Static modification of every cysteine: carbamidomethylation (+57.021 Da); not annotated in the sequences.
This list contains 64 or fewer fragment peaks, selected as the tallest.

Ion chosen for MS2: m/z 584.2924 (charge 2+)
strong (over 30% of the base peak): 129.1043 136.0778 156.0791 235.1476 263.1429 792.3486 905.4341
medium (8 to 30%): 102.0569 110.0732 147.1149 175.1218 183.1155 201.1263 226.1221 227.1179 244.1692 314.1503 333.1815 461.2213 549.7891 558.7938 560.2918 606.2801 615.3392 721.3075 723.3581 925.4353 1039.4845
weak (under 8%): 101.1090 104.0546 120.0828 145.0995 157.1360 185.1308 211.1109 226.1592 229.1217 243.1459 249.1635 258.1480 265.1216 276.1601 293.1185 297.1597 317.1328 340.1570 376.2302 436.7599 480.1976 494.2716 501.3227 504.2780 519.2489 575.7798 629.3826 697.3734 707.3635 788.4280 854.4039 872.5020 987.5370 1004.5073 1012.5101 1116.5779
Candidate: KNAMYVFSAH (confident)
Modifications: none
Share of listed intensity explained: 36%
Bonds covered: 9 of 9
Organism: Brochothrix thermosphacta
Observed mass: 1166.570 Da
Peptide ends: one end was not made by the enzyme
Order taken from the database: none
Peak identities: 156.0791 y1, 227.1179 y2, 314.1503 y3, 461.2213 y4, 560.2918 y5, 723.3581 y6, 854.4039 y7, 925.4353 y8, 1039.4845 y9, 243.1459 b2, 707.3635 b6, 1012.5101 b9, 226.1221 b2-NH3, 297.1597 b3-NH3, 101.1090 a1, 575.7798 precursor-NH3²⁺, 317.1328 int. NAM, 480.1976 int. NAMY, 104.0546 imm. M, 110.0732 imm. H, 120.0828 imm. F, 136.0778 imm. Y

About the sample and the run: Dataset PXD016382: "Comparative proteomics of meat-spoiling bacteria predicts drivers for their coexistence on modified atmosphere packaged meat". The digestion used trypsin. Instrument = Q Exactive HF-X; fragmentation = HCD.